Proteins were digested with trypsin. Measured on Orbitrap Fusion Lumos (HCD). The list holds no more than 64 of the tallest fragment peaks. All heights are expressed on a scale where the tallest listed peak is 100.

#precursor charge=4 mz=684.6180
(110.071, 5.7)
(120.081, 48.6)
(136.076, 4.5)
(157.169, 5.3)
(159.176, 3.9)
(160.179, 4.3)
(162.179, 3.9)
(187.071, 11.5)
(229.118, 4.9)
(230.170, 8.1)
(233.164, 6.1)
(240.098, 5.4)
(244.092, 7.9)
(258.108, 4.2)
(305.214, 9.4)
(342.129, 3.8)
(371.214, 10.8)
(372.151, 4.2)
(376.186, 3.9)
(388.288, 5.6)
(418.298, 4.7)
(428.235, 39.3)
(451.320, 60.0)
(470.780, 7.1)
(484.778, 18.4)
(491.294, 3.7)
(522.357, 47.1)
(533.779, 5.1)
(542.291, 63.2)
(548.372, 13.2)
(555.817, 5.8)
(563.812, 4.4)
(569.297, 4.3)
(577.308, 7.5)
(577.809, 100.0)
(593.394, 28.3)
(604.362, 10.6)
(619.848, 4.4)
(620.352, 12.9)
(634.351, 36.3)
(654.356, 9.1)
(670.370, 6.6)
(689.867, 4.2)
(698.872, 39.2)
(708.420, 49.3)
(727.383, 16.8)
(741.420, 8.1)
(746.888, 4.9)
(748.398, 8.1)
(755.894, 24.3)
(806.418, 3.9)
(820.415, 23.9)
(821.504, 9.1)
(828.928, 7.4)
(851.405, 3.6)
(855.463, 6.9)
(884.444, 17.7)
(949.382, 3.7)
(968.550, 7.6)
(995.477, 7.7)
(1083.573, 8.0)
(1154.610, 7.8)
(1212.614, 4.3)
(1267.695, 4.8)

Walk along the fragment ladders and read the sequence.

Precursor m/z = 684.6180, charge = 4+, neutral mass = 2734.443 Da.

For the y series, read from the C-terminus and start from water plus a proton (19.018):
y1 451.320: +432.302 = K(+304.21)
y2 522.357: +71.037 = A
y3 593.394: +71.037 = A
y4 708.420: +115.026 = D
y5 821.504: +113.084 = L/I
From the last y ion to the intact peptide (MH+): 1913.95 = residues left unassigned

b series, read from the N-terminus, starting from a proton (1.007):
b1 418.298: +417.291 = L/I with the terminal +304.21
b ion 604.362: +186.064 = possibly W, or A + D, or E + G (order not shown)
b ion 741.420: +137.058 = H
b ion 855.463: +114.043 = N
b ion 968.550: +113.087 = L/I
b ion 1083.573: +115.023 = D
b ion 1154.610: +71.037 = A
b ion 1267.695: +113.085 = L/I

Joining the ladders at b 1267.695 and y 821.504: 647.26 = residues left unassigned

Sequence with mass gaps: [+304.2071]-L{186.064}HNLDAL{647.26}LDAAK[+304.2071]. Mass does not tell L from I, so L stands for either.

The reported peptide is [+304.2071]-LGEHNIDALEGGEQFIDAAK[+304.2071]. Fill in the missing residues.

GE weighs 186.064, for the gap of 186.064.
EGGEQF weighs 647.255, for the gap of 647.26.
Whole peptide: calculated 2734.442 Da, measured 2734.443.

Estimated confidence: near certain
Interpreted peaks: 110.07 (Imm-H) | 120.08 (Imm-F) | 187.07 (internal GE) | 229.12 (internal ID) | 240.10 (internal EQ-H2O) | 244.09 (internal EGG) | 258.11 (internal EQ) | 305.21 (tag ion) | 371.21 (b(4)++) | 372.15 (internal GGEQ) | 376.19 (internal FID) | 418.30 (b(1)) | 428.24 (b(5)++) | 451.32 (y(1)) | 484.78 (b(6)++) | 522.36 (y(2)) | 533.78 (b(7)-NH3++) | 542.29 (b(7)++) | 569.30 (b(8)-NH3++) | 577.81 (b(8)++) | 593.39 (y(3)) | 604.36 (b(3)) | 634.35 (b(9)++) | 689.87 (b(10)-H2O++) | 698.87 (b(10)++) | 708.42 (y(4)) | 727.38 (b(11)++) | 741.42 (b(4)) | 746.89 (b(12)-H2O++) | 755.89 (b(12)++) | 820.42 (b(13)++) | 821.50 (y(5)) | 855.46 (b(5)) | 884.44 (b(14)++) | 968.55 (b(6)) | 1083.57 (b(7)) | 1154.61 (b(8)) | 1267.70 (b(9))